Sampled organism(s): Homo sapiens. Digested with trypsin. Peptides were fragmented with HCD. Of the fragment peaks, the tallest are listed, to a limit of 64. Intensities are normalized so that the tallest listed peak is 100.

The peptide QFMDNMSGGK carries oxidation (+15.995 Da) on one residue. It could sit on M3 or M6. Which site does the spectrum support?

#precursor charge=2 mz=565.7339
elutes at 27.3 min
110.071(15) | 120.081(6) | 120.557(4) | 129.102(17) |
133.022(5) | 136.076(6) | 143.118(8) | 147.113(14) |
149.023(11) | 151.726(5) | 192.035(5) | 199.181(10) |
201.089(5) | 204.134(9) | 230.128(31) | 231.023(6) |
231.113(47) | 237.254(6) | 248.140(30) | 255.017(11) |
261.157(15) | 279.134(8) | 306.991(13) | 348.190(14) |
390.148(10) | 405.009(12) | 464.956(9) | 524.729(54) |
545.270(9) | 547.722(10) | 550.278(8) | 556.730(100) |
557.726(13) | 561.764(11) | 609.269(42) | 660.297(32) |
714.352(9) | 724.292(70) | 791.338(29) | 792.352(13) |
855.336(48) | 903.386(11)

QFMDNM[Oxidation]SGGK, modified at M6. The modification must be on M6, not on M3, to fit y_6 at 609.269 and y_7 at 724.292.

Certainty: 99%
Marked peaks:
120.081: F immonium
129.102: y_1-H2O
147.113: y_1
204.134: y_2
248.140: a_2
261.157: y_3
348.190: y_4
390.148: b_3-NH3
545.270: y_6-CH4SO
556.730: precursor-H2O^2+
609.269: y_6
660.297: y_7-CH4SO
724.292: y_7
791.338: y_8-CH4SO
855.336: y_8